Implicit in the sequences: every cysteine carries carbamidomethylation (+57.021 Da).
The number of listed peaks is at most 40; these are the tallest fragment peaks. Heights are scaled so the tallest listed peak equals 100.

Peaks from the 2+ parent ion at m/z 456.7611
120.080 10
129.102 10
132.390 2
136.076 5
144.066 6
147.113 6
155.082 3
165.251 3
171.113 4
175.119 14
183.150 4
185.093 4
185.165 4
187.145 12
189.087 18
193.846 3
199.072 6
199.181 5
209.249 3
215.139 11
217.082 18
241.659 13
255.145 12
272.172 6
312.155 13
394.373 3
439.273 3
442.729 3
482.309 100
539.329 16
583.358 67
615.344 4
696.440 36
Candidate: DTITPLPR, probability 0.98
Mods: none; Molecular formula: C40H69N11O13; Precursor mass error: +0.0 ppm; Intensity explained: 76%; Observed mass: 911.508 Da
Peak labels:
120.080 10 n/a
129.102 10 n/a
132.390 2 n/a
136.076 5 n/a
144.066 6 n/a
147.113 6 n/a
155.082 3 n/a
165.251 3 n/a
171.113 4 n/a
175.119 14 y1
183.150 4 n/a
185.093 4 n/a
185.165 4 n/a
187.145 12 int. TI-CO
189.087 18 a2
193.846 3 n/a
199.072 6 b2-H2O
199.181 5 n/a
209.249 3 n/a
215.139 11 int. TI
217.082 18 b2
241.659 13 y4²⁺
255.145 12 y2-NH3
272.172 6 y2
312.155 13 b3-H2O
394.373 3 n/a
439.273 3 n/a
442.729 3 n/a
482.309 100 y4
539.329 16 n/a
583.358 67 y5
615.344 4 n/a
696.440 36 y6

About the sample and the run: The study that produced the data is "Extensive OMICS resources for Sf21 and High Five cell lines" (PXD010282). Organisms in this study: Spodoptera frugiperda and Trichoplusia ni. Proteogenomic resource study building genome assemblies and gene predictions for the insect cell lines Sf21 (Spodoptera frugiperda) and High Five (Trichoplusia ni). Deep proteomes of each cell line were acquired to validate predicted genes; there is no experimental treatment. The sample: strain: High Five; material: cells; extract: tryptic peptides, high pH reversed-phase prefractionated; method: MaxQuant Andromeda peak list, HCD FTMS. Digestion was done with trypsin. Fragments with a clear isotope pattern were recalculated as singly charged ions.